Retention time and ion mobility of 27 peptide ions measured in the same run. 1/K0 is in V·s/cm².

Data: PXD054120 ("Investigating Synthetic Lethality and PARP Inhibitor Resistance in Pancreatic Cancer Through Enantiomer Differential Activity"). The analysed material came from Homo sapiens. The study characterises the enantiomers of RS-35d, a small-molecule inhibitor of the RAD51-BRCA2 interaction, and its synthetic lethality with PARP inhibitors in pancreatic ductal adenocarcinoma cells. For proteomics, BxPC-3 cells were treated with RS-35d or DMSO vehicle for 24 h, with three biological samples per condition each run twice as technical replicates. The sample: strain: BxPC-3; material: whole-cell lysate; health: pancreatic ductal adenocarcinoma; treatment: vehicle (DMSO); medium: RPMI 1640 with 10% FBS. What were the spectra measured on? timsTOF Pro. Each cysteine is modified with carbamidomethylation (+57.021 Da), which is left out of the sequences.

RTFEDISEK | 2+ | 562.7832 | 16.4 min | 0.842
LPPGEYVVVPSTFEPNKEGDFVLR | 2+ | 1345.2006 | 43.9 min | 1.363
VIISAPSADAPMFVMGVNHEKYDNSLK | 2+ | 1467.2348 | 39.1 min | 1.322
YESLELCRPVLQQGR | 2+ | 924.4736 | 29.6 min | 1.128
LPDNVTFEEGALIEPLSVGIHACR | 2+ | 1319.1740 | 47.5 min | 1.269
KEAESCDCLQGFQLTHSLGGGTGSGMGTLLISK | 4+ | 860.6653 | 40.9 min | 1.061
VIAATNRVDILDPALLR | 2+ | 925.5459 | 40.8 min | 1.193
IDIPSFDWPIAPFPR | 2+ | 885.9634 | 57.6 min | 1.068
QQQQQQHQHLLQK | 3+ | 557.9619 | 8.9 min | 0.803
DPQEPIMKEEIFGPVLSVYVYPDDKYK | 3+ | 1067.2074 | 48.9 min | 1.257
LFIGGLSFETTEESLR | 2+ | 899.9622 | 56.4 min | 1.087
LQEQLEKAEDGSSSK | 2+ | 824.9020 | 15.7 min | 1.036
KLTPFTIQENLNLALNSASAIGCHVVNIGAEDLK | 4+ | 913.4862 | 56.6 min | 1.063
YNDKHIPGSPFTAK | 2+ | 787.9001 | 19.9 min | 1.012
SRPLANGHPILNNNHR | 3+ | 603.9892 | 12.4 min | 0.859
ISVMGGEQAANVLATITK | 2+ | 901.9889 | 45.8 min | 1.202
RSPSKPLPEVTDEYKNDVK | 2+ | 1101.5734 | 19.7 min | 1.164
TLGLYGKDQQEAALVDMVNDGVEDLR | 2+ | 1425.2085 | 48.3 min | 1.331
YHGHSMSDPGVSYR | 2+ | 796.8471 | 14.8 min | 0.990
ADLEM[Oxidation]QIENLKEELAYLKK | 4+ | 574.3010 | 45.9 min | 0.799
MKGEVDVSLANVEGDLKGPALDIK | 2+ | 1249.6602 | 40.6 min | 1.342
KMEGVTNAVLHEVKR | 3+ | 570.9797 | 21.8 min | 0.841
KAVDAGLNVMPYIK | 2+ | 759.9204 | 34.1 min | 1.016
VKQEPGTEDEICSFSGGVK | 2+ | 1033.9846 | 25.8 min | 1.124
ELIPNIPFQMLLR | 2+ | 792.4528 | 57.8 min | 1.024
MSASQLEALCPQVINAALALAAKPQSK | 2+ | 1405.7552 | 51.8 min | 1.338
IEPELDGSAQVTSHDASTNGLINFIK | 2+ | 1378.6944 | 41.6 min | 1.401